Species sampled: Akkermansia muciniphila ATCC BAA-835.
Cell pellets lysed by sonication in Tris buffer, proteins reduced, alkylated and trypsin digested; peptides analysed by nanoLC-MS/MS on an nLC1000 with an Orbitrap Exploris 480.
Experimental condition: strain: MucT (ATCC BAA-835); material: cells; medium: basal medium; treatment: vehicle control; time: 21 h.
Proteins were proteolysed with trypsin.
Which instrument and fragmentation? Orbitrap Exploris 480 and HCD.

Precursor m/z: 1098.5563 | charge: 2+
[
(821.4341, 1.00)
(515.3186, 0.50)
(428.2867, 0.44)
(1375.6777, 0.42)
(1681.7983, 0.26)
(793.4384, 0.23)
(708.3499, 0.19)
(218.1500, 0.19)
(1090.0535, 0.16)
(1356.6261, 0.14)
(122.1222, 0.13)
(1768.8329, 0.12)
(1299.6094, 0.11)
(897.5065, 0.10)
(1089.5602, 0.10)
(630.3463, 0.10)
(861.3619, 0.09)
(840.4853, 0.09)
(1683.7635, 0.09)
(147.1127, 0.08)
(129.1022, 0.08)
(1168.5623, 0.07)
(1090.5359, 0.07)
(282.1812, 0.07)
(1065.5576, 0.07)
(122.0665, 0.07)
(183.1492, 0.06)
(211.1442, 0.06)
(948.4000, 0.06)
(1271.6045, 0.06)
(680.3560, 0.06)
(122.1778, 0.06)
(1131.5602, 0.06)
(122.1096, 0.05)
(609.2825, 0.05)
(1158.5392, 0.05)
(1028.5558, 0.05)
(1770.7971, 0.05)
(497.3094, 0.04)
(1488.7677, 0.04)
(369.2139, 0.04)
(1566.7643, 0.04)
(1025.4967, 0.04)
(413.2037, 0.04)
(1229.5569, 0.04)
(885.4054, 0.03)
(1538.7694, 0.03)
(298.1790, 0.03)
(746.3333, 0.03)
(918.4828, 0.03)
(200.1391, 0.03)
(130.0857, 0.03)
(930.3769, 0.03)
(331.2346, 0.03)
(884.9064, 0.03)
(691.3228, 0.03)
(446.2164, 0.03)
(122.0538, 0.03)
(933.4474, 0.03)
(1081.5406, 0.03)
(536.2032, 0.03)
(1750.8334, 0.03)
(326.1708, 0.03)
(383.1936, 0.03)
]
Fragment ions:
147.1127 → y1
218.1500 → y2
331.2346 → y3
428.2867 → y4
515.3186 → y5
630.3463 → y6
840.4853 → y8
897.5065 → y9
1028.5558 → y10
1131.5602 → y11
1375.6777 → y13
1488.7677 → y14
446.2164 → b4
609.2825 → b5
708.3499 → b6
821.4341 → b7
918.4828 → b8
1065.5576 → b9
1168.5623 → b10
1299.6094 → b11
1356.6261 → b12
1566.7643 → b14
1681.7983 → b15
1768.8329 → b16
884.9064 → b16²⁺
933.4474 → b17²⁺
1025.4967 → b19²⁺
129.1022 → y1-H2O
130.0857 → y1-NH3
200.1391 → y2-H2O
497.3094 → y5-H2O
691.3228 → b6-NH3
1750.8334 → b16-H2O
680.3560 → a6
793.4384 → a7
1271.6045 → a11
1538.7694 → a14
1089.5602 → prec-H2O²⁺
1090.0535 → prec-NH3²⁺
183.1492 → internal IP-CO
211.1442 → internal IP
282.1812 → internal PLA
298.1790 → internal SPL
326.1708 → internal PLD
369.2139 → internal SPLA
383.1936 → internal GPLD
413.2037 → internal PLDS
536.2032 → internal PFCMG
885.4054 → b16²⁺ iso1
Candidate: GRTMYVIPFCMGPLDSPLAK
Reliability: 99%
Modifications: none | Calculated mass: 2195.0941 Da | Bonds covered: 15 of 19 | From protein: Phosphoenolpyruvate carboxykinase [GTP] (pckG, B2URF0) | Measured neutral mass: 2195.098 Da | Order not fixed by the main ion series: G1-M4, P13-L14